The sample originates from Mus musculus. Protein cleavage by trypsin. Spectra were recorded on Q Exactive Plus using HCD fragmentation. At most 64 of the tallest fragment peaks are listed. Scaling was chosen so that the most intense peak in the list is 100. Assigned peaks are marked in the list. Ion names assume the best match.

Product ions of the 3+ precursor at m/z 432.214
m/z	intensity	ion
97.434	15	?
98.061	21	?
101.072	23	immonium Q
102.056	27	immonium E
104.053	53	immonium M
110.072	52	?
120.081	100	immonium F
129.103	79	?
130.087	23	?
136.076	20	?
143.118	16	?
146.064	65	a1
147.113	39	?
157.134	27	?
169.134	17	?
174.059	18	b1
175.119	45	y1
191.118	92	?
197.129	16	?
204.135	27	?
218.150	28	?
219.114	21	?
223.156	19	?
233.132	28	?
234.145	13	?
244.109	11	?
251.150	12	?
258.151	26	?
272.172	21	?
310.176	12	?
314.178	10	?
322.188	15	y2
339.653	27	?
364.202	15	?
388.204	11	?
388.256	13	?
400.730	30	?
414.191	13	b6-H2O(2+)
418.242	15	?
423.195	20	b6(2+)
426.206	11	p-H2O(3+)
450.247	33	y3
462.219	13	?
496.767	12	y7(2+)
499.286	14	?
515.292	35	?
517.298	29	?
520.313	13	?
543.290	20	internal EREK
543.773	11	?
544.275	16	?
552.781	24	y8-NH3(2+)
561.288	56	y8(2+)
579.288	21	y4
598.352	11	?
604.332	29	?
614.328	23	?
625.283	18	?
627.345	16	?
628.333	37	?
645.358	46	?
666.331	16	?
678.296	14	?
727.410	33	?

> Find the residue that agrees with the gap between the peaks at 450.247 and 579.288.
For a gap of 129.041, the match is glutamate (E), with residue mass 129.043.

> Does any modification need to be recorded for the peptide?
Yes, acetylation on the N-terminus.

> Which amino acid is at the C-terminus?
Arginine, written R.

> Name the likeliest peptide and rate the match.
[+42.0106]-MEREKEQFR
Confidence: 0.99
Lower-ranked matches: none

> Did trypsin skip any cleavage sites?
2 missed, following R3 and K5.